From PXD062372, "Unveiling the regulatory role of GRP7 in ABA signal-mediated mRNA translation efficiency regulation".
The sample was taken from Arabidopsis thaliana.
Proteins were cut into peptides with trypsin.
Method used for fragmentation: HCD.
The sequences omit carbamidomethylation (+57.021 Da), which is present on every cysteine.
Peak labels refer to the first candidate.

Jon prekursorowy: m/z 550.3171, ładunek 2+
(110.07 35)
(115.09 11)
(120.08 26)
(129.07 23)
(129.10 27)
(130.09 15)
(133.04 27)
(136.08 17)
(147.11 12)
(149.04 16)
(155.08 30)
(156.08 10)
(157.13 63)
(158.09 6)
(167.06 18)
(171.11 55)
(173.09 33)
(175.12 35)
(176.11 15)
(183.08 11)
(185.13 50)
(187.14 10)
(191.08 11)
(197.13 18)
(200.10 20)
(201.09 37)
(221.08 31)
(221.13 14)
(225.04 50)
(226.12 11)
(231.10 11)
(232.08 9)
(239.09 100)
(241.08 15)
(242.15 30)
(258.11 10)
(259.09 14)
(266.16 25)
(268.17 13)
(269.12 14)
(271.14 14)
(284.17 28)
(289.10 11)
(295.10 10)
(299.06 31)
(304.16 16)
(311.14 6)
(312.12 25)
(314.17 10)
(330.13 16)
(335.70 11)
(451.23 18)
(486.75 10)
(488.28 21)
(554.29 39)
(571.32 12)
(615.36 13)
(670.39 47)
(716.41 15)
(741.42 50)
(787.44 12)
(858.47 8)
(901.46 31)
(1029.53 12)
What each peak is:
  171.11 b2
  110.07 imm H
  242.15 b3
  284.17 y2
  129.10 y1-H2O
  120.08 imm F
  266.16 y2-H2O
  130.09 y1-NH3
  716.41 y6
  615.36 y5
  147.11 y1
  787.44 y7
Possible sequences:
#1 LGAAATAFLHK (prob. 99%)
Bond coverage: 7 of 10
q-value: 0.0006
Measured neutral mass: 1098.620 Da